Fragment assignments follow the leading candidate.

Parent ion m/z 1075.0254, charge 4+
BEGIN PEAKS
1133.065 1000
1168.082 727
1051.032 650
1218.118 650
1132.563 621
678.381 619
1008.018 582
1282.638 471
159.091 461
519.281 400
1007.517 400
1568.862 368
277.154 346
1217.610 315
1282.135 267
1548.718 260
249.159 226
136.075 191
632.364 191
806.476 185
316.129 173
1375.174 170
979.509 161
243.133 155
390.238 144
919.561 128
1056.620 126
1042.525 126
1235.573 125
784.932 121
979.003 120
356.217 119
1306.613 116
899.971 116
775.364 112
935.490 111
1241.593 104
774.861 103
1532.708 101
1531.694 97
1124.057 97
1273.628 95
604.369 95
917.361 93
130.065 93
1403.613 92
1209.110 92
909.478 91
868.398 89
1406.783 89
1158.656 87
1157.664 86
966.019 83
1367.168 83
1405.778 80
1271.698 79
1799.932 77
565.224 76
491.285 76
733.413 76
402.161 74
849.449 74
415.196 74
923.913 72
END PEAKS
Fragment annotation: y6 (678.381), y7 +K (806.476), y8 +L (919.561), y9 +H (1056.620), y10 +T (1157.664), y12 +TF (1405.778), y13²⁺ +Y (784.932), y14²⁺ +E (849.449), y15²⁺ +T (899.971), y16²⁺ +A (935.490), y17²⁺ +S (979.003), y18²⁺ +G (1007.517), y19²⁺ +S (1051.032), y20²⁺ +Y (1132.563), y21²⁺ +A (1168.082), y22²⁺ +V (1217.610), y23²⁺ +E (1282.135), y24²⁺ +W (1375.174), b2 +YL (277.154), b3 +L (390.238), b4 +E (519.281), b5 +I (632.364), b6 +T (733.413), b11 (1235.573), b12 +A (1306.613), b14 +NQ (1548.718), y19-NH3²⁺ (1042.525), y20-NH3²⁺ (1124.057), y22-NH3²⁺ (1209.110), y23-NH3²⁺ (1273.628), b14-NH3 (1531.694), a2 (249.159), a4 (491.285), a5 (604.369), LE internal (243.133), WE internal (316.129), LLE internal (356.217), NSEA internal (402.161), WEV internal (415.196), imm. Y (136.075), imm. W (159.091), y17²⁺ 13C (979.509), y18²⁺ 13C (1008.018), y20²⁺ 13C (1133.065), y22²⁺ 13C (1218.118), y23²⁺ 13C (1282.638), y12 13C (1406.783), b14-NH3 13C (1532.708)
Ranking:
* YLLEITDGNSEANQWEVAYSGSATEYTFTHLKPGTLYK: 99%
Formula: C195H286N46O64; Calculated monoisotopic mass: 4296.0539 Da; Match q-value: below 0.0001; Protein: Fibronectin type III domain-containing protein 3B (FNDC3B, Q53EP0); Location: 607-644; Stretches of unproven order: Y1-L2, D7-E11, N13-Q14, T27-F28, P33-K38

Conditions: Sample origin: Homo sapiens. The study asks how the lysosomal protein TMEM55B coordinates cellular responses to oxidative stress. GFP-tagged TMEM55B (wild type or the PPXY-motif mutant P66A) was immunoprecipitated from U2OS cells treated with or without sodium arsenite, and the interactors and ubiquitination sites of TMEM55B were identified by mass spectrometry. Sample details: strain: U2OS; material: cells; genotype: overexpression of TMEM55B-GFP; extract: GFP immunoprecipitation, gel bands. Proteolysis: trypsin. The instrument in this experiment was Orbitrap Fusion Lumos; ions were fragmented by HCD.